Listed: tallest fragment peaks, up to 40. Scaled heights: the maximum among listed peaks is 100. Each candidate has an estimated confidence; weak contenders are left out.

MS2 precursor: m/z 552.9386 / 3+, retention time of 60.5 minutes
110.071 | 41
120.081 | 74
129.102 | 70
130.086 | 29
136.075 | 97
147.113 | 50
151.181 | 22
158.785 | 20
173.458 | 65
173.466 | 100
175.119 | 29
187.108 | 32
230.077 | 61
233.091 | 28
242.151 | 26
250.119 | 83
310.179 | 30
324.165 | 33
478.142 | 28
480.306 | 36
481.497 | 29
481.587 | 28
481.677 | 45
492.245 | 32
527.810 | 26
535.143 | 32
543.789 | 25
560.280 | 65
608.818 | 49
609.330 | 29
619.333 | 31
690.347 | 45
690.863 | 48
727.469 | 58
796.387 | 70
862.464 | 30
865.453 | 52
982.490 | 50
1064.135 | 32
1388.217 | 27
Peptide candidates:
1. NYFLHK(cm)SAQEAYK | 75%
Explained peaks: immonium H at 110.071 | immonium F at 120.081 | y1-H2O at 129.102 | y1-NH3 at 130.086 | immonium Y at 136.075 | y1 at 147.113 | a2 at 250.119 | y2 at 310.179 | y4-H2O at 492.245 | y9++ at 560.280 | y11++ at 690.347 | y7 at 796.387 | y8 at 982.490

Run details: This one is from Homo sapiens. The digesting enzyme was trypsin. Instrument: Orbitrap Fusion.